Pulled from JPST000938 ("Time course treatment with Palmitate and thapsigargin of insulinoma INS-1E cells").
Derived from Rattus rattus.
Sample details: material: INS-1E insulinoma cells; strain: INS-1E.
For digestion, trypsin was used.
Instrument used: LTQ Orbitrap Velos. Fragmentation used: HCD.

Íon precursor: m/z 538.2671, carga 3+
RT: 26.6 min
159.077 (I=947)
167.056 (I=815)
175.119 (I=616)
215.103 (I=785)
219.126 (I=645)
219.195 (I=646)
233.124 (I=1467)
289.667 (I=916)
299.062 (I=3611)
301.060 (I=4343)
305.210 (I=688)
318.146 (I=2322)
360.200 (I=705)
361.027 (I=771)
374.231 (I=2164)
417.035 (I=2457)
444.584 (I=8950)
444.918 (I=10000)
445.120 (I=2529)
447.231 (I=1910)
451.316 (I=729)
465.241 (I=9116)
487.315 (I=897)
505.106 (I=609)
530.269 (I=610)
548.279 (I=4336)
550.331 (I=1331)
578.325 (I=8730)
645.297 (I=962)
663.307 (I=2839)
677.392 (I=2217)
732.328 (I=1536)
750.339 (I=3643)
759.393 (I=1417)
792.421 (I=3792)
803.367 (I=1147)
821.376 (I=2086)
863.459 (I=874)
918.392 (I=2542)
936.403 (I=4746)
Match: (+304.21)-C(+57.02)LVDASDTSQGR - 99%
Monoisotopic mass: 1611.7829 Da
Precursor error: -2.1 ppm
Intensity explained: 55%
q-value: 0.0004
Precursor neutral mass: 1611.779 Da
Fragment ions:
465.241 → b1
578.325 → b2
936.403 → y9
548.279 → y5
792.421 → b4
750.339 → y7
663.307 → y6
918.392 → y9-H2O
677.392 → b3
821.376 → y8
447.231 → y4
732.328 → y7-H2O
550.331 → a2
803.367 → y8-H2O
645.297 → y6-H2O
159.077 → int. AS
863.459 → b5
215.103 → int. VD
360.200 → y3
305.210 → whole tag
175.119 → y1
530.269 → y5-H2O